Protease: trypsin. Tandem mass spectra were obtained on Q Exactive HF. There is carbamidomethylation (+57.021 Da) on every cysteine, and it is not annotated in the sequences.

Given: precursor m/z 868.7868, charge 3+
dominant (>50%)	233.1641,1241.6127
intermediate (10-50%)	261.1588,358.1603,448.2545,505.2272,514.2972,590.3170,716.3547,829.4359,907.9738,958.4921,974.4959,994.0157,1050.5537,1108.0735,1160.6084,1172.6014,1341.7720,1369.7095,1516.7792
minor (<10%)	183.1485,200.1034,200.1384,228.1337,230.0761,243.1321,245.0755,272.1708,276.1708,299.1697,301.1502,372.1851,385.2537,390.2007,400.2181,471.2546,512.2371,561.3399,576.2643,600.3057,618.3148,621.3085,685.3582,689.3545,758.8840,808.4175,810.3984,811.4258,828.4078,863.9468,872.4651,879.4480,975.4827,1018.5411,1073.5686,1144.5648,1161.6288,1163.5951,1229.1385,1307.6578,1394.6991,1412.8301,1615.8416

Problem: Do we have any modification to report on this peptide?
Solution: No modifications to list.

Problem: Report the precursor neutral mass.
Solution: A neutral mass of 2603.339 Da follows from (m/z − 1.00728) × 3.

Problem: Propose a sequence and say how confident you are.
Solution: {"FLEDIATAQVFKPWEISDEIPR": 0.99}

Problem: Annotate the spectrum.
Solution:
mz,ion
1241.6127,y10
233.1641,a2
994.0157,y17²⁺
1172.6014,y20²⁺
261.1588,b2
958.4921,y8
505.2272,b4
1516.7792,y12
1108.0735,y19²⁺
716.3547,y6
514.2972,y4
1369.7095,y11
1050.5537,y18²⁺
829.4359,y7
358.1603,LED internal
907.9738,y15²⁺
590.3170,a5
276.1708,FK internal
685.3582,y11²⁺
618.3148,b5
272.1708,y2
1163.5951,y20-H2O²⁺
621.3085,y10²⁺
811.4258,y7-H2O
1615.8416,y13
863.9468,y14-NH3²⁺
390.2007,b3
1144.5648,y9
808.4175,y13²⁺
301.1502,TAQ internal
372.1851,b3-H2O
245.0755,ED internal
385.2537,y3
872.4651,y14²⁺
228.1337,QV internal
400.2181,TAQV internal
758.8840,y12²⁺
299.1697,AQV internal
1229.1385,y21²⁺
689.3545,b6
243.1321,LE internal
600.3057,b5-H2O
200.1384,QV-CO internal
200.1034,AQ internal
879.4480,b15-H2O²⁺